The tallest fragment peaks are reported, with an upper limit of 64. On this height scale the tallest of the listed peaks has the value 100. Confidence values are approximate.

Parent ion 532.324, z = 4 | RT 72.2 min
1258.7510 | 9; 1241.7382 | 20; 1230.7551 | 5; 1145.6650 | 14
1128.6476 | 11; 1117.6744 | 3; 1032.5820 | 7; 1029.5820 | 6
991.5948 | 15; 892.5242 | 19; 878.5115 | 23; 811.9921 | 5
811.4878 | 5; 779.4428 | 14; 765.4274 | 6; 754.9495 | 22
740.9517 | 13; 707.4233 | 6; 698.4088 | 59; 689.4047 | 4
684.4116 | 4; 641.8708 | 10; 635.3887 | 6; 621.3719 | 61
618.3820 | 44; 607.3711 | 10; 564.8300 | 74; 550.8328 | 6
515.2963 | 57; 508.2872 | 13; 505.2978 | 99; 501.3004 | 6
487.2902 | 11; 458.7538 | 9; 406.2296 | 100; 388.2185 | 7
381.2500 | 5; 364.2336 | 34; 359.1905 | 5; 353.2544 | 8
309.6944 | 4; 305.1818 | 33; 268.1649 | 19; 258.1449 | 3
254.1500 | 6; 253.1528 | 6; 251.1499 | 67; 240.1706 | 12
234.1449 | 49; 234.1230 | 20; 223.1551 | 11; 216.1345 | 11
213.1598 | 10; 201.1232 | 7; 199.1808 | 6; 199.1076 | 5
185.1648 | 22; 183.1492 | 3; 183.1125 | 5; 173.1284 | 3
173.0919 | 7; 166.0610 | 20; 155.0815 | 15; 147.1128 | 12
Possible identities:
1. IHLGSVTALHVLPGLLVTASK (99%)
Modifications: none
Explained intensity: 81%
Bonds covered: 15 of 20
Protein: Telomerase protein component 1 (Tep1, P97499)
Position in protein: 2555-2575
Measured neutral mass: 2125.267 Da
Labelled peaks: 147.1128 -> y1; 155.0815 -> int PG; 173.0919 -> int TA; 173.1284 -> int VT-CO; 183.1125 -> int VT-H2O; 185.1648 -> int VL-CO; 201.1232 -> int VT; 213.1598 -> int VL; 216.1345 -> y2-H2O; 223.1551 -> a2; 234.1449 -> y2; 251.1499 -> b2; 253.1528 -> y5²⁺; 258.1449 -> int LGS; 268.1649 -> int LPG; 305.1818 -> y3; 309.6944 -> y6²⁺; 359.1905 -> int SVTA; 364.2336 -> b3; 381.2500 -> int LPGL; 388.2185 -> y4-H2O; 406.2296 -> y4; 487.2902 -> y5-H2O; 505.2978 -> y5; 508.2872 -> b5; 515.2963 -> b10²⁺; 564.8300 -> b11²⁺; 618.3820 -> y6; 621.3719 -> b12²⁺; 689.4047 -> b14-H2O²⁺; 698.4088 -> b14²⁺; 754.9495 -> b15²⁺; 779.4428 -> b8; 811.4878 -> b16²⁺; 811.9921 -> b16²⁺ 13C; 892.5242 -> b9; 1029.5820 -> b10; 1128.6476 -> b11; 1241.7382 -> b12

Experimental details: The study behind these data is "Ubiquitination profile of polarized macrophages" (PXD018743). The biological material was derived from Mus musculus. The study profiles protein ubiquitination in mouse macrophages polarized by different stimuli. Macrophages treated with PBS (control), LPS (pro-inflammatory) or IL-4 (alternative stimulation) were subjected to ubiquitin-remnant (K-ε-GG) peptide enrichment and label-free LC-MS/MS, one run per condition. Sample conditions: material: macrophages; treatment: interleukin-4; extract: K-ε-GG ubiquitin remnant peptide enrichment. Proteolysis was carried out with trypsin. MS/MS on Q Exactive, fragmentation by HCD.